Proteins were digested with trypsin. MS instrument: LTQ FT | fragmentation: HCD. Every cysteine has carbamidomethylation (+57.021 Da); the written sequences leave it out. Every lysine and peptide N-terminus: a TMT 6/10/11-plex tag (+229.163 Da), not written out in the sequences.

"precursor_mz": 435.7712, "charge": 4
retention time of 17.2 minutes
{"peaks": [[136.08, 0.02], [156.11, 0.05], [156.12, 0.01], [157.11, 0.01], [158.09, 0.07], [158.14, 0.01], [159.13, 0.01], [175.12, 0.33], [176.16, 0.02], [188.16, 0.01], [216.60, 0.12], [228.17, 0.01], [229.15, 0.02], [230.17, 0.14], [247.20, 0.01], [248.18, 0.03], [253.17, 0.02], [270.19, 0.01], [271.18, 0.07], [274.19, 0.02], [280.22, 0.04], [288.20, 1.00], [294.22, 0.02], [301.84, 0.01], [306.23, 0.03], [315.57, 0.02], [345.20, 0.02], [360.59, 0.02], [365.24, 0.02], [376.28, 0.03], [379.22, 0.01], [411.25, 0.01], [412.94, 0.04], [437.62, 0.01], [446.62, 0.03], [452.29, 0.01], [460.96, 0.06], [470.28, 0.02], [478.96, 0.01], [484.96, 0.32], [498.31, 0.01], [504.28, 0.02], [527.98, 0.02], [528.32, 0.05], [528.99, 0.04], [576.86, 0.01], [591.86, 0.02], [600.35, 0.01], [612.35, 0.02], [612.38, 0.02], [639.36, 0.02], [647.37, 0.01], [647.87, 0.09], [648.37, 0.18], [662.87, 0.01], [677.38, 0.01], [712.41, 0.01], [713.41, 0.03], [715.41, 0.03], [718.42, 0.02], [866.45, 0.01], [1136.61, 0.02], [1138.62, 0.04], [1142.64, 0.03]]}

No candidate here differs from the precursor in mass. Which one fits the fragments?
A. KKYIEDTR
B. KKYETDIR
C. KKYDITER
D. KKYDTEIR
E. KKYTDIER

Selected: B, KKYETDIR.

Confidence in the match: confident
Annotated peaks: y2+ = 288.20, y1+ = 175.12, b6+++ = 484.96, intact tag = 230.17, y2-NH3+ = 271.18, y1-NH3+ = 158.09, b4+++ = 412.94, b5+++ = 446.62, y7-NH3+ = 1136.61, b2+++ = 315.57, y4+ = 504.28, b1++ = 294.22, Y immonium = 136.08, b6-NH3++ = 718.42, y2-H2O+ = 270.19, y1-H2O+ = 157.11